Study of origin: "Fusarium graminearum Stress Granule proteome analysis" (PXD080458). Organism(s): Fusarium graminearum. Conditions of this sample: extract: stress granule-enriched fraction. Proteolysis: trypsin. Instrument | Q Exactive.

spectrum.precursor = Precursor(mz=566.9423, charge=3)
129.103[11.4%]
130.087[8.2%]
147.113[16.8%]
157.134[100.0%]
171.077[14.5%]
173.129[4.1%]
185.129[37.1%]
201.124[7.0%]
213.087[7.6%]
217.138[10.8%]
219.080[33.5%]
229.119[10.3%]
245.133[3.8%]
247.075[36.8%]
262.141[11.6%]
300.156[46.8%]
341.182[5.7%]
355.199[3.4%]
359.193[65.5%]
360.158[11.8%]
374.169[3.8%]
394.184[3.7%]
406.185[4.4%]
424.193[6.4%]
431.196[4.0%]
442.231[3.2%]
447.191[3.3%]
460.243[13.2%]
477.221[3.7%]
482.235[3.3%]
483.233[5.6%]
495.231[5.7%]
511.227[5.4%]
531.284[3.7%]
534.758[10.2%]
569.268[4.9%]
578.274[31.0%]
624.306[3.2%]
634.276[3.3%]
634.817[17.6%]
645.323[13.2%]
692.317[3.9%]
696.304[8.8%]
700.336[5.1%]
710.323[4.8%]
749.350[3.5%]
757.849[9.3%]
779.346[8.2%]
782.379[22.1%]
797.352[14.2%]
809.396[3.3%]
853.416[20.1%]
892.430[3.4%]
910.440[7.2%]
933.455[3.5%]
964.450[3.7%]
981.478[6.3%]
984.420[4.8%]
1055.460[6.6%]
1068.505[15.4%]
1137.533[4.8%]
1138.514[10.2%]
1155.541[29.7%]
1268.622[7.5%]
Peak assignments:
m/z 147.113: y1 +K
m/z 262.141: y2 +D
m/z 359.193: y3 +P
m/z 460.243: y4 +T
m/z 531.284: y5 +A
m/z 645.323: y6 +N
m/z 782.379: y7 +H
m/z 853.416: y8 +A
m/z 981.478: y9 +Q
m/z 1068.505: y10 +S
m/z 534.758: y10^2
m/z 1155.541: y11 +S
m/z 578.274: y11^2
m/z 1268.622: y12 +L
m/z 634.817: y12^2
m/z 700.336: y13^2 +M
m/z 757.849: y14^2 +D
m/z 185.129: b2 +AL
m/z 300.156: b3 +D
m/z 431.196: b4 +M
m/z 129.103: y1-18
m/z 130.087: y1-17
m/z 341.182: y3-18
m/z 442.231: y4-18
m/z 964.450: y9-17
m/z 482.235: y9-18^2
m/z 1137.533: y11-18
m/z 1138.514: y11-17
m/z 569.268: y11-18^2
m/z 157.134: a2
m/z 173.129: int LS-28
m/z 201.124: int LS
m/z 213.087: int PD
m/z 217.138: int ML-28
m/z 219.080: int DM-28
m/z 229.119: int LD
m/z 245.133: int ML
m/z 247.075: int DM
m/z 360.158: int LDM
m/z 374.169: int SSQA
m/z 394.184: int AHNA
m/z 424.193: int SQAH
m/z 447.191: int DMLS
Putative IDs:
1) ALDMLSSQAHNATPDK | 0.99
Mods: none
Theoretical neutral mass: 1697.8043 Da
Precursor mass error: +0.5 ppm
Backbone bonds with an ion: 14 of 15
Protein match: Ribosome maturation protein SDO1 (FUG_LOCUS507897, A0A2H3FHM4)
Protein positions: 139-154
Measured neutral mass: 1697.805 Da